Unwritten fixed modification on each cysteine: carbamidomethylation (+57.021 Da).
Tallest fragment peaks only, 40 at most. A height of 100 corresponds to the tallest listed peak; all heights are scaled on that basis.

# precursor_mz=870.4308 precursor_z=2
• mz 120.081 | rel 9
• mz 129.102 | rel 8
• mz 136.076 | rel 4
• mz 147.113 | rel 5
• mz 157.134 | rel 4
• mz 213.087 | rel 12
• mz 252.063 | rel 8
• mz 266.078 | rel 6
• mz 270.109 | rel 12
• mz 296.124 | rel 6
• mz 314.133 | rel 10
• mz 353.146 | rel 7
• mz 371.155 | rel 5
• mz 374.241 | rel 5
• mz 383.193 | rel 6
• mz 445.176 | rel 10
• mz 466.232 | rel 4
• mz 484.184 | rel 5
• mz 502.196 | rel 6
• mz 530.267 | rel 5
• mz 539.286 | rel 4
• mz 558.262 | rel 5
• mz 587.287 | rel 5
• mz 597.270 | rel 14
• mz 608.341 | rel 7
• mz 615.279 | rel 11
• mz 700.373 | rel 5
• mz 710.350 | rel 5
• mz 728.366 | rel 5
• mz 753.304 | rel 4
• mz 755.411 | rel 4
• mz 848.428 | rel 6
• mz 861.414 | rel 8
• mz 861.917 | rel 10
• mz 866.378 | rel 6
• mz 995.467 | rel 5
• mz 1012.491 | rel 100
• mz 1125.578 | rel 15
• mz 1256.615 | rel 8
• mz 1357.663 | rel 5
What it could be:
  IGPDTMIPCFSFNLK (prob. 99%)
Mods: only the fixed ones
Explained intensity: 81%
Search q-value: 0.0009
Observed mass: 1738.847 Da
Ion assignments:
- y8, 1012.491
- y9, 1125.578
- b6-H2O, 597.270
- internal GPD, 270.109
- internal PD, 213.087
- b6, 615.279
- precursor-NH3(2+), 861.917
- internal PDTM, 445.176
- internal PDT, 314.133
- immonium F, 120.081
- y1-H2O, 129.102
- y10, 1256.615
- y5, 608.341
- b4, 383.193
- internal PDT-H2O, 296.124
- a7, 700.373
- b7, 728.366
- internal GPDT, 371.155
- internal PDTMI, 558.262
- y8-NH3, 995.467
- y11, 1357.663
- y1, 147.113
- y3, 374.241
- a6, 587.287
- b7-H2O, 710.350
- y6, 755.411
- internal PCFSFN, 753.304
- b5-H2O, 466.232

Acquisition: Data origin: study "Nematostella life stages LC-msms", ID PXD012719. Source organism: Nematostella vectensis. Proteins were proteolysed with trypsin. MS instrument: Q Exactive | fragmentation: HCD.